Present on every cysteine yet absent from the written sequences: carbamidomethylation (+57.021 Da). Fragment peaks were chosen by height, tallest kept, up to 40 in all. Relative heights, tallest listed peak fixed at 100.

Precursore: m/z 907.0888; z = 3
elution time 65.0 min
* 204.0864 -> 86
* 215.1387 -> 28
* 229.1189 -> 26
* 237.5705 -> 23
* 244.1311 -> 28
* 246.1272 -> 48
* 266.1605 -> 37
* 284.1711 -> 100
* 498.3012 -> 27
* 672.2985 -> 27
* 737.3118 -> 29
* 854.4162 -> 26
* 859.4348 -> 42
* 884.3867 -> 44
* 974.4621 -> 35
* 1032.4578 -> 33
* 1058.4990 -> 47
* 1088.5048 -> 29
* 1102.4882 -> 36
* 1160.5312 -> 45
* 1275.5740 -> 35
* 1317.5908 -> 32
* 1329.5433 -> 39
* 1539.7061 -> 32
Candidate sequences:
- IDDQQHFFAVDKDWDMTETIHK	90%
Source protein: C3/C5 convertase (DPMN_153623, A0A9D4J8F0); Location: 626-647; Taxon: Dreissena polymorpha; Order taken from the database: I1-D2, D3-H6, F8-A9, V10-K12, M16-E18, T19-I20, H21-K22
Fragment annotation:
* 204.0864 -> 86 (n/a)
* 215.1387 -> 28 (int(TI))
* 229.1189 -> 26 (b2)
* 237.5705 -> 23 (n/a)
* 244.1311 -> 28 (n/a)
* 246.1272 -> 48 (n/a)
* 266.1605 -> 37 (y2-H2O)
* 284.1711 -> 100 (y2)
* 498.3012 -> 27 (y4)
* 672.2985 -> 27 (n/a)
* 737.3118 -> 29 (b6)
* 854.4162 -> 26 (n/a)
* 859.4348 -> 42 (y7)
* 884.3867 -> 44 (b7)
* 974.4621 -> 35 (y8)
* 1032.4578 -> 33 (n/a)
* 1058.4990 -> 47 (n/a)
* 1088.5048 -> 29 (n/a)
* 1102.4882 -> 36 (b9)
* 1160.5312 -> 45 (y9)
* 1275.5740 -> 35 (y10)
* 1317.5908 -> 32 (n/a)
* 1329.5433 -> 39 (n/a)
* 1539.7061 -> 32 (n/a)

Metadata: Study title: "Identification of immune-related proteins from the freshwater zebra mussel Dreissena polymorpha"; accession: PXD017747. Organism(s): Dreissena polymorpha. The digestion used trypsin. Instrument for these spectra: Q Exactive HF.